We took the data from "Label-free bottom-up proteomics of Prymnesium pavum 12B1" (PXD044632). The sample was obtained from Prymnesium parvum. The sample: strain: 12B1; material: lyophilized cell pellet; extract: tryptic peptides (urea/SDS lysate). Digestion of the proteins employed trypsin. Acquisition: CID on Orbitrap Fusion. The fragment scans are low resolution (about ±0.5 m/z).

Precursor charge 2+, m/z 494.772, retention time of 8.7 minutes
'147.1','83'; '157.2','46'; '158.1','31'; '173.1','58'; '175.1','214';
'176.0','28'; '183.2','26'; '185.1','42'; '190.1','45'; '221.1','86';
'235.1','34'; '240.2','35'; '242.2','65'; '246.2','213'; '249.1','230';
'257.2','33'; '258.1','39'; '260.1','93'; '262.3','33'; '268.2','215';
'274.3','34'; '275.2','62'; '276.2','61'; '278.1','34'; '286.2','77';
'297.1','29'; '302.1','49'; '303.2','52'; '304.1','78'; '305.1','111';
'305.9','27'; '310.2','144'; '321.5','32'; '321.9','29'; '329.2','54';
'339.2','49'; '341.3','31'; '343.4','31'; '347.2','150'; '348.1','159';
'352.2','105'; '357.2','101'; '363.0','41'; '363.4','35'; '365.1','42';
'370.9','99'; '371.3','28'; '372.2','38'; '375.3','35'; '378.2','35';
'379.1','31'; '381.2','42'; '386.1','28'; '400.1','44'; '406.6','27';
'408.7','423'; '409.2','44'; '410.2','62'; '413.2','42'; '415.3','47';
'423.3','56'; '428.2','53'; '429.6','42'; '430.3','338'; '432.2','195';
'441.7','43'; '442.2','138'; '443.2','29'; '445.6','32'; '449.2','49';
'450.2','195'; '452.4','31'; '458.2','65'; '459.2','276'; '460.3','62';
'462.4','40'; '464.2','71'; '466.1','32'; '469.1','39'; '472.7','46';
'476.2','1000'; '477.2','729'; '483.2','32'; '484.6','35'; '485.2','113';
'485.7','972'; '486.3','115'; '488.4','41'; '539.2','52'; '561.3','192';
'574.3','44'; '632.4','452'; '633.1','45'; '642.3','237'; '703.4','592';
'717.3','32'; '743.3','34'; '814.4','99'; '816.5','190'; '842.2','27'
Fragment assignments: 175.1 is y1 +R | 304.1 is y2 +E | 432.2 is y3 +K | 561.3 is y4 +E | 632.4 is y5 +A | 703.4 is y6 +A | 352.2 is y6^2+ | 816.5 is y7 +I | 408.7 is y7^2+ | 459.2 is y8^2+ +T | 173.1 is b2 +AT | 357.2 is b4 +IA | 428.2 is b5 +A | 814.4 is b8 +EKE | 157.2 is y1-18 | 415.3 is y3-17 | 268.2 is b3-18 | 339.2 is b4-18 | 485.7 is precursor-18^2+
Top candidate: ATIAAEKER (firm)
Explained intensity: 39%
Backbone bonds with an ion: 8 of 8
Species: Prymnesium parvum
Measured neutral mass: 987.529 Da